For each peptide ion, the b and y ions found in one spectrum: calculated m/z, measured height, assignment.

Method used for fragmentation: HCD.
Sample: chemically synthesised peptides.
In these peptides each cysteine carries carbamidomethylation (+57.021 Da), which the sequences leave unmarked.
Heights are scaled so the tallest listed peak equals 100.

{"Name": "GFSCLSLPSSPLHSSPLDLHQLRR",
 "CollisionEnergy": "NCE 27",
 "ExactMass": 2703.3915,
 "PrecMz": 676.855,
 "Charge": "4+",
 "peaks": [[175.119, 3, "y1"], [205.097, 7, "b2"], [292.129, 4, "b3"], [411.756, 7, "y6 2+"], [452.160, 1, "b4"], [486.936, 2, "y12 3+"], [556.981, 5, "y14 3+"], [565.244, 3, "b5"], [585.992, 6, "y15 3+"], [615.003, 4, "y16 3+"], [617.854, 1, "y10 2+"], [647.354, 100, "y17 3+"], [652.276, 1, "b6"], [661.370, 6, "y11 2+"], [685.048, 13, "y18 3+"], [714.059, 19, "y19 3+"], [729.900, 5, "y12 2+"], [751.754, 12, "y20 3+"], [765.360, 1, "b7"], [786.442, 2, "y13 2+"], [805.097, 6, "y21 3+"], [822.506, 1, "y6"], [834.108, 3, "y22 3+"], [834.968, 10, "y14 2+"], [878.484, 2, "y15 2+"], [922.000, 4, "y16 2+"], [970.527, 31, "y17 2+"], [1027.069, 3, "y18 2+"], [1070.585, 4, "y19 2+"]]}

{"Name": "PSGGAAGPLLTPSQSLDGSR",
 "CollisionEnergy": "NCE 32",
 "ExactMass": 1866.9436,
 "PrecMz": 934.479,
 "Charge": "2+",
 "peaks": [[175.119, 6, "y1"], [185.092, 10, "b2"], [242.114, 9, "b3"], [262.151, 1, "y2"], [299.135, 21, "b4"], [319.172, 65, "y3"], [370.172, 35, "b5"], [434.199, 6, "y4"], [441.209, 30, "b6"], [498.231, 18, "b7"], [547.283, 4, "y5"], [595.283, 4, "b8"], [634.315, 7, "y6"], [685.867, 5, "y13 2+"], [708.367, 16, "b9"], [714.378, 2, "y14 2+"], [762.374, 3, "y7"], [821.452, 11, "b10"], [849.406, 4, "y8"], [885.953, 1, "y19 2+"], [922.499, 7, "b11"], [946.459, 100, "y9"], [1047.506, 66, "y10"], [1160.591, 28, "y11"], [1273.675, 8, "y12"], [1370.727, 53, "y13"], [1427.749, 59, "y14"], [1498.786, 25, "y15"], [1549.786, 1, "b17"], [1569.823, 4, "y16"], [1626.845, 2, "y17"], [1683.866, 3, "y18"], [1770.898, 2, "y19"]]}

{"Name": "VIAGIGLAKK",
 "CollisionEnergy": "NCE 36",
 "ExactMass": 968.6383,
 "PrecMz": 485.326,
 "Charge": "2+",
 "peaks": [[147.113, 6, "y1"], [213.160, 30, "b2"], [275.208, 15, "y2"], [284.197, 4, "b3"], [341.218, 6, "b4"], [343.732, 2, "y7 2+"], [346.245, 16, "y3"], [379.250, 5, "y8 2+"], [435.792, 2, "y9 2+"], [459.329, 4, "y4"], [516.350, 20, "y5"], [686.456, 25, "y7"], [757.493, 100, "y8"], [870.577, 11, "y9"]]}

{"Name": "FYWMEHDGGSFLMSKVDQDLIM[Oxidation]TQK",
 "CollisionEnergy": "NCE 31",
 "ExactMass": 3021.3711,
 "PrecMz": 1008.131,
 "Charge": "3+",
 "peaks": [[147.113, 64, "y1"], [275.171, 25, "y2"], [311.139, 65, "b2"], [376.219, 62, "y3"], [497.218, 100, "b3"], [523.254, 78, "y4"], [636.339, 44, "y5"], [667.853, 18, "y11 2+"], [711.369, 44, "y12 2+"], [749.423, 46, "y6"], [776.889, 23, "y13 2+"], [864.450, 36, "y7"], [894.360, 19, "b6"], [958.429, 26, "b16 2+"], [992.508, 40, "y8"], [1009.387, 36, "b7"], [1065.016, 29, "y19 2+"], [1107.535, 74, "y9"], [1133.546, 42, "y20 2+"], [1137.485, 41, "b19 2+"], [1198.067, 30, "y21 2+"], [1206.604, 77, "y10"], [1263.587, 33, "y22 2+"], [1334.698, 18, "y11"], [1357.531, 41, "b11"], [1421.730, 38, "y12"], [1470.615, 73, "b12"], [1552.771, 16, "y13"], [1601.655, 33, "b13"]]}